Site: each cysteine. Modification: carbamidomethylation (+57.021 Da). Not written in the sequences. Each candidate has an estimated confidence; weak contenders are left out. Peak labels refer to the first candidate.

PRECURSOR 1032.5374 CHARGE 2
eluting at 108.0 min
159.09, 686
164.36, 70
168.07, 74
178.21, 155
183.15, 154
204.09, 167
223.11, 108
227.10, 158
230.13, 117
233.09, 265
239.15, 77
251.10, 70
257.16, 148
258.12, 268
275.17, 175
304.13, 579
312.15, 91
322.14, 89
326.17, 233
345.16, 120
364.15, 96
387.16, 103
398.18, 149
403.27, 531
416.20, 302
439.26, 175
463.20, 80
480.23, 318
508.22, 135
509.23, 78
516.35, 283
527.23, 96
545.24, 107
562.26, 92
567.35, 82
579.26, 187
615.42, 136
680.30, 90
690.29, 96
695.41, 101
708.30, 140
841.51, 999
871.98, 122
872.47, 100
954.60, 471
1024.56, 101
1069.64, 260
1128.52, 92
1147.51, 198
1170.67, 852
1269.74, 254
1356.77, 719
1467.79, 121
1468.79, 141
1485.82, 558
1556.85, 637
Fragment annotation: 275.17 [y2], 403.27 [y3], 516.35 [y4], 615.42 [y5], 841.51 [y7], 954.60 [y8], 1069.64 [y9], 1170.67 [y10], 1269.74 [y11], 1356.77 [y12], 1485.82 [y13], 1556.85 [y14], 251.10 [b2], 322.14 [b3], 508.22 [b4], 579.26 [b5], 708.30 [b6], 257.16 [y2-H2O], 1467.79 [y13-H2O], 1468.79 [y13-NH3], 233.09 [b2-H2O], 304.13 [b3-H2O], 690.29 [b6-H2O], 223.11 [a2], 480.23 [a4], 227.10 [internal PE], 230.13 [internal AW-CO], 258.12 [internal AW], 326.17 [internal DLP], 345.16 [internal SAW], 416.20 [internal SAWA], 439.26 [internal LPEV], 567.35 [internal PEVIK], 695.41 [internal PEVIKQ], 159.09 [W immonium]
What it could be:
1. YSAWAESVTDLPEVIKQK - secure
PTMs: none
Elemental formula: C94H146N22O30
Error: +1.3 ppm
Intensity explained: 82%
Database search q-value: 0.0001
Order not shown by the fragments: Y1-S2, P12-E13, Q17-K18

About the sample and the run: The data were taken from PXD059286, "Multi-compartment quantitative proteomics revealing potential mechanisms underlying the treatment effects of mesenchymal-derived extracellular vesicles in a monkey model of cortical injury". Sample organism: Macaca mulatta. High Select depletion of abundant plasma proteins, detergent-cocktail extraction, precipitation and on-pellet trypsin digestion (SEPOD); nano-LC on 65 cm CSH C18 column, 180 min gradient, Orbitrap Fusion Lumos DDA, 240k MS1, HCD MS2 in Orbitrap. Experimental condition: material: depleted plasma; health: cortical injury of primary motor cortex; time: 14 days after injury (before second infusion). Protein cleavage by trypsin. Data were collected with HCD fragmentation on Orbitrap Fusion Lumos.